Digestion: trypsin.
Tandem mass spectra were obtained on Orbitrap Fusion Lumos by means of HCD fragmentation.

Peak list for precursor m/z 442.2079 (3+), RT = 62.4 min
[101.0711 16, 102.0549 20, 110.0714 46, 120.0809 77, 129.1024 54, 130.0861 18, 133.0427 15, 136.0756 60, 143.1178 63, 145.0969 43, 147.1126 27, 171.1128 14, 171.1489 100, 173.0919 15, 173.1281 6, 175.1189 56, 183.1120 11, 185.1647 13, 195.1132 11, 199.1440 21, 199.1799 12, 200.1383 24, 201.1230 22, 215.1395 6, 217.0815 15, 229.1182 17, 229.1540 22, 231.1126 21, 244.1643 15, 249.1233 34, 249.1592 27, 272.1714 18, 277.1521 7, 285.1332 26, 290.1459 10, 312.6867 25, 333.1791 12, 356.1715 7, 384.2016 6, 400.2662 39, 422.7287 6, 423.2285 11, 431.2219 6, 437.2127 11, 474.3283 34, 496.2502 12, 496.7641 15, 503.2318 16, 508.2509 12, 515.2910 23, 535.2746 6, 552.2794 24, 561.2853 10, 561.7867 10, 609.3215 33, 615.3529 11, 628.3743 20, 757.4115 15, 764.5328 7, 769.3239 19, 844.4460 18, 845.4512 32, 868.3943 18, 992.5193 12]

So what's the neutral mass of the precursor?
Evaluating 3 × (m/z − 1.00728) gives 1323.602 Da.

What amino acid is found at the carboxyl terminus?
Arginine, written R.

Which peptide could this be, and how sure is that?
TAFHVTC(+57.02)AFDR, almost certain

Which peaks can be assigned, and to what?
175.1189	y1
290.1459	y2
437.2127	y3
508.2509	y4
769.3239	y6
868.3943	y7
503.2318	y8^2
173.0919	b2
145.0969	a2
356.1715	internal AFH
384.2016	internal FHV
110.0714	H immonium
120.0809	F immonium
133.0427	C(cam) immonium

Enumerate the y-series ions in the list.
y1, y2, y3, y4, y6, y7 and y8.

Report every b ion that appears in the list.
b2.

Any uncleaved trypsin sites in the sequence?
Count: 0.

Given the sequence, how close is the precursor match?
Compared with the calculated m/z (442.2083), the error amounts to -0.9 ppm.